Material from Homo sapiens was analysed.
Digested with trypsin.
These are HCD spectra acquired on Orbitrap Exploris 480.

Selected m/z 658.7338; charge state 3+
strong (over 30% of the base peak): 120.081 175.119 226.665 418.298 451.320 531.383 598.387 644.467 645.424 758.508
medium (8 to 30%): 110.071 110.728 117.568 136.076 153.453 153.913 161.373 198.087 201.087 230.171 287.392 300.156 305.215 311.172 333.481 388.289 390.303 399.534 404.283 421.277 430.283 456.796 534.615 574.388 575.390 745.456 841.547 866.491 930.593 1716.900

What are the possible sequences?
[TMTpro]-IILNTAVAEFFK[TMTpro] (99%)

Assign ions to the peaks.
imm. F at 120.081 | internal AE at 201.087 | internal VAE at 300.156 | tag ion at 305.215 | a1 at 390.303 | b1 at 418.298 | y1 at 451.320 | b2 at 531.383 | y2 at 598.387 | b3 at 644.467 | y3 at 745.456 | b4 at 758.508 | b5-H2O at 841.547 | b6 at 930.593

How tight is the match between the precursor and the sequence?
The theoretical value, m/z 658.7355, yields a relative error of -2.6 ppm.

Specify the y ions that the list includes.
y1, y2 and y3.